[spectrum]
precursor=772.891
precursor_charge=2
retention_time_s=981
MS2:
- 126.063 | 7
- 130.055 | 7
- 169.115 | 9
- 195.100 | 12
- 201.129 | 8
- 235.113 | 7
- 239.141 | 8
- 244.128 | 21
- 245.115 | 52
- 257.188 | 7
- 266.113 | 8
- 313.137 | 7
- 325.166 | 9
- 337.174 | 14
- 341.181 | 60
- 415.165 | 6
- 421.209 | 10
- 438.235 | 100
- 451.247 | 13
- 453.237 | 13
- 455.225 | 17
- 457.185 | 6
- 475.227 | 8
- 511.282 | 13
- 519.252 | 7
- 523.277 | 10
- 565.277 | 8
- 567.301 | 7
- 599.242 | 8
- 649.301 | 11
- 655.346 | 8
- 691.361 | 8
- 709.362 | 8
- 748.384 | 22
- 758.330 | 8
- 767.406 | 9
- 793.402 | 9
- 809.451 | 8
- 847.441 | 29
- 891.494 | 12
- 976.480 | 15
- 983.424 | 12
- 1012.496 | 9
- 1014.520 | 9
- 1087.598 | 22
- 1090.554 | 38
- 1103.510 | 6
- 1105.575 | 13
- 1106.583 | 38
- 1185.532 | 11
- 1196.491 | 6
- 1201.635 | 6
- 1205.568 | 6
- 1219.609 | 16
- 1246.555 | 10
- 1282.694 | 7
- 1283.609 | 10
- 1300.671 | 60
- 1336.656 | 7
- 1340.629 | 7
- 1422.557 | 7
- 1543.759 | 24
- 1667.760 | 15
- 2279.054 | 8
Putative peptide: GHAAPTNVVENPLPE [99%]
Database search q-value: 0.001
Protein: Hepatocyte growth factor-regulated tyrosine kinase substrate (HGS, O14964)
Location: 364-378
Neutral mass: 1543.767 Da
Fragment ions:
130.055  y1-18
245.115  y2
325.166  b7(2+)
337.174  b4
341.181  int. AAPT
649.301  b7
748.384  b8
847.441  b9
976.480  b10
1090.554  b11
1282.694  b13-18
1283.609  b13-17
1300.671  b13

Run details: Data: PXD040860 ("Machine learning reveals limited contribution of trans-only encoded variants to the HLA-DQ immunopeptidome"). Source organism: Homo sapiens. Digestion: none; peptides measured without protease treatment. Recorded on TripleTOF 5600.